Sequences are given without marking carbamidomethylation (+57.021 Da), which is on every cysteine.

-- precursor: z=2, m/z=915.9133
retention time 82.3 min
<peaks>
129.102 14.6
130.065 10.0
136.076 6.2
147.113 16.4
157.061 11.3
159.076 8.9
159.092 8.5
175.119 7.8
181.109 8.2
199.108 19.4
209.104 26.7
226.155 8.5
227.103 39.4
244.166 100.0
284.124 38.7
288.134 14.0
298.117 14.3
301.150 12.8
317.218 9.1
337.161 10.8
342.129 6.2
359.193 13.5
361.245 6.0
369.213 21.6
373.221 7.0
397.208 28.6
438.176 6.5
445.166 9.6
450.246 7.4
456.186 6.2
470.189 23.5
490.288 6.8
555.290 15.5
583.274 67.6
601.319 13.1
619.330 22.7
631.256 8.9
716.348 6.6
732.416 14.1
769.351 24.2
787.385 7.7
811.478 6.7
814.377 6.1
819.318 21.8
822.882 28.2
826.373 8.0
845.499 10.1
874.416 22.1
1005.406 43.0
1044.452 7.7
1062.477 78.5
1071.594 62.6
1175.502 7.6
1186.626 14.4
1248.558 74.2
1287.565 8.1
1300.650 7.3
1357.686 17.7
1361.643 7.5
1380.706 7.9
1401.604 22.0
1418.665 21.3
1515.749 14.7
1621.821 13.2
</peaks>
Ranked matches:
- ADPEGLWGMSADEIDPK [0.99]
Mods: none
Explained intensity: 57%
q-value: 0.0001
Peak assignments: y1 +K at 147.113, y2 +P at 244.166, y3 +D at 359.193, y5 +EI at 601.319, y6 +D at 716.348, y7 +A at 787.385, y8 +S at 874.416, y10 +GM at 1062.477, y11 +W at 1248.558, y12 +L at 1361.643, y13 +G at 1418.665, y15++ +PE at 822.882, b3 +ADP at 284.124, b5 +EG at 470.189, b6 +L at 583.274, b7 +W at 769.351, b8 +G at 826.373, b10 +MS at 1044.452, y1-H2O at 129.102, y2-H2O at 226.155, y15-NH3++ at 814.377, a2 at 159.076, int PE-CO at 199.108, int PE at 227.103, int DPE at 342.129, int PEGL at 397.208, imm(W) at 159.092
Probably co-isolated: EWGTGNDPELIEETLK, charge 2, m/z 915.94; its peaks: y3 at 361.245, y4 at 490.288, y5 at 619.330, y6 at 732.416, y7 at 845.499, y9 at 1071.594, y10 at 1186.626, y12 at 1357.686, y14 at 1515.749

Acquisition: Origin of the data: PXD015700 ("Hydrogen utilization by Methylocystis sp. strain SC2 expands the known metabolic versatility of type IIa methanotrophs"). This one is from Methylocystis hydrogenophila. Sample details: strain: SC2; material: cells. Enzymatic digestion was performed using trypsin. Mass spectrometer used: Q Exactive.